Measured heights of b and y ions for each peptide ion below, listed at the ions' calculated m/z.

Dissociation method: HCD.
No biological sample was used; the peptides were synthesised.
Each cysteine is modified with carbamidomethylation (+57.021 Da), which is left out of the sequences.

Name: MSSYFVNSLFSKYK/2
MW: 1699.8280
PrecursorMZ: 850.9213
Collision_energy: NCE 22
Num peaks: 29
147.113 16 y1
219.080 18 b2
306.112 13 b3
310.176 34 y2
438.271 12 y3
469.175 13 b4
525.303 31 y4
616.244 21 b5
616.837 18 y10^2
672.372 29 y5
698.369 29 y11^2
715.312 21 b6
741.885 100 y12^2
777.869 4 b13^2
785.401 53 y13^2
829.355 9 b7
872.488 31 y7
916.387 4 b8
986.531 87 y8
1029.471 4 b9
1085.599 72 y9
1176.539 4 b10
1232.667 68 y10
1263.571 4 b11
1391.666 9 b12
1395.731 13 y11
1482.763 10 y12
1554.730 18 b13
1569.795 7 y13

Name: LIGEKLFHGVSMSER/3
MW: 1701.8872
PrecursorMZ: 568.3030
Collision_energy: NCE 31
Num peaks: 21
175.119 11 y1
227.175 12 b2
284.197 2 b3
413.239 2 b4
451.711 6 y8^2
469.777 2 b8^2
498.287 5 b9^2
522.234 3 y4
525.245 3 y9^2
541.334 1 b5
581.787 5 y10^2
609.266 19 y5
645.835 13 y11^2
708.334 6 y6
710.356 4 y12^2
738.867 100 y13^2
765.356 28 y7
795.409 20 y14^2
902.415 16 y8
1049.483 11 y9
1162.567 3 y10

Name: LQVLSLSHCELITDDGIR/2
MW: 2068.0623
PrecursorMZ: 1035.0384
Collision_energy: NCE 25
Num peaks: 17
175.119 25 y1
242.150 23 b2
341.218 49 b3
345.224 100 y3
454.302 24 b4
460.251 62 y4
676.326 38 y6
808.391 32 y14^2
864.933 50 y15^2
914.467 37 y16^2
1191.567 38 y10
1328.626 23 y11
1393.751 25 b12
1415.658 57 y12
1609.825 32 b14
1615.774 42 y14
1724.852 31 b15

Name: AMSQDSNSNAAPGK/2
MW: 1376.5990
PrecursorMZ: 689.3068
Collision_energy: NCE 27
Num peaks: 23
147.113 2 y1
203.085 11 b2
204.134 5 y2
290.117 4 b3
301.187 100 y3
372.224 15 y4
418.175 2 b4
443.261 4 y5
533.202 5 b5
544.752 5 y11^2
557.304 3 y6
588.268 17 y12^2
644.336 6 y7
653.788 3 y13^2
758.379 6 y8
821.309 1 b8
845.411 15 y9
935.352 1 b9
960.438 26 y10
1006.389 5 b10
1077.427 12 b11
1088.497 5 y11
1175.529 17 y12

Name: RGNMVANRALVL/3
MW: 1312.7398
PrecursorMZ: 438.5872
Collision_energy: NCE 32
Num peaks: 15
132.102 67 y1
231.170 10 y2
328.173 42 b3
450.235 67 b8^2
459.213 64 b4
485.754 60 b9^2
542.296 100 b10^2
558.282 11 b5
591.830 32 b11^2
629.319 4 b6
685.436 14 y6
743.362 3 b7
756.473 55 y7
855.541 3 y8
1083.584 4 b10

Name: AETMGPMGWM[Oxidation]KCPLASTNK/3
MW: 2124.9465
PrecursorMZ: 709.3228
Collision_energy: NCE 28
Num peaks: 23
147.113 5 y1
201.087 47 b2
261.156 6 y2
302.135 29 b3
362.203 5 y3
365.708 5 y7^2
445.724 2 y8^2
449.235 11 y4
490.197 2 b5
509.771 1 y9^2
520.273 13 y5
583.289 1 y10^2
633.357 1 y6
676.328 5 y11^2
704.839 12 y12^2
730.409 32 y7
770.359 1 y13^2
818.886 39 y14^2
847.397 100 y15^2
890.440 10 y8
912.917 34 y16^2
963.441 57 y17^2
1018.535 5 y9

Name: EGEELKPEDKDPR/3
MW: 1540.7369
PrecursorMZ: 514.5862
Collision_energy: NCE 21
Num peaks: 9
272.172 84 y2
315.664 4 y5^2
428.712 1 y7^2
492.759 2 y8^2
549.301 2 y9^2
613.822 2 y10^2
635.794 100 b11^2
678.344 2 y11^2
912.431 1 b8

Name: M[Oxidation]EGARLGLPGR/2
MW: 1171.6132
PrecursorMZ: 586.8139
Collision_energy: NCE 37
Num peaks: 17
175.119 51 y1
232.140 3 y2
277.085 6 b2
329.193 43 y3
334.107 3 b3
384.746 3 y7^2
405.144 1 b4
420.264 3 y8^2
442.277 8 y4
448.775 100 y9^2
499.299 44 y5
513.296 22 y10^2
561.245 2 b5
612.383 40 y6
731.350 2 b7
844.435 13 b8
998.509 3 b10

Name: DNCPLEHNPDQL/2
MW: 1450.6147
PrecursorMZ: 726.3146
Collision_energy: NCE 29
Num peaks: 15
132.102 17 y1
230.077 77 b2
260.160 32 y2
390.108 96 b3
472.240 31 y4
531.764 8 y9^2
586.283 12 y5
596.738 22 b10^2
611.780 24 y10^2
723.342 20 y6
866.346 16 b7
980.389 37 b8
1062.521 100 y9
1192.469 35 b10
1222.552 11 y10

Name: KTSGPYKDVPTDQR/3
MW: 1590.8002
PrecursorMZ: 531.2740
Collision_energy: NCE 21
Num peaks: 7
303.178 75 y2
308.656 50 y5^2
488.759 100 b9^2
616.305 75 y5
645.322 100 b12^2
681.836 25 y12^2
732.360 75 y13^2

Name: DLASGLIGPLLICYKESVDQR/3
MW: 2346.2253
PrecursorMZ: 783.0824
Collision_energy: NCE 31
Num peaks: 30
175.119 4 y1
229.118 56 b2
300.155 25 b3
303.178 60 y2
387.187 6 b4
418.204 4 y3
444.209 12 b5
517.273 2 y4
557.293 22 b6
592.772 5 y9^2
604.305 10 y5
649.314 7 y10^2
670.377 5 b7
705.856 8 y11^2
727.398 2 b8
733.348 11 y6
762.398 3 y12^2
810.924 36 y13^2
839.435 100 y14^2
861.442 9 y7
895.977 52 y15^2
952.519 8 y16^2
981.030 17 y17^2
1024.546 30 y18^2
1060.064 10 y19^2
1184.536 25 y9
1297.620 15 y10
1410.705 4 y11
1620.841 1 y13
1677.863 2 y14